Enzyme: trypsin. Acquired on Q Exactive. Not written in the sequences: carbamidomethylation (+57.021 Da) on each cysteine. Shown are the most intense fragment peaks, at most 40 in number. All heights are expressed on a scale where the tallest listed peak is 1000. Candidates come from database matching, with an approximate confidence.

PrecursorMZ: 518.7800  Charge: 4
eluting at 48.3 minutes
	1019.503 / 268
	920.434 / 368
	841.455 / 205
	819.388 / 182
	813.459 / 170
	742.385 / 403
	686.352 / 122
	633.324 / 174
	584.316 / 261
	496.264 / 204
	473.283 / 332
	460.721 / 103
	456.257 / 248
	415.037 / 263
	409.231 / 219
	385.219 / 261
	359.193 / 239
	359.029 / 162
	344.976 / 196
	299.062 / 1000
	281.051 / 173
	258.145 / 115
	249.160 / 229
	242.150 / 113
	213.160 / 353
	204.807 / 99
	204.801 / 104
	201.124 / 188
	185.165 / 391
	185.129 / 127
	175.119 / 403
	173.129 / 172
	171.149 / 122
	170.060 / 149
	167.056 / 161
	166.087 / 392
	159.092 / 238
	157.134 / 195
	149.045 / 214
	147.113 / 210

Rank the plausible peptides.
RIDAQTGVLVVTGEHSPHR
Est. probability: 0.99

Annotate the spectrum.
y1 at 175.119, y3 at 409.231, y4 at 496.264, y5 at 633.324, y7 at 819.388, y8 at 920.434, y8 2+ at 460.721, y9 at 1019.503, b3 at 385.219, b4 at 456.257, b5 at 584.316, b7 at 742.385, b8 at 841.455, a8 at 813.459, int. TGV at 258.145

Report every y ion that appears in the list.
y1, y3, y4, y5, y7, y8 and y9.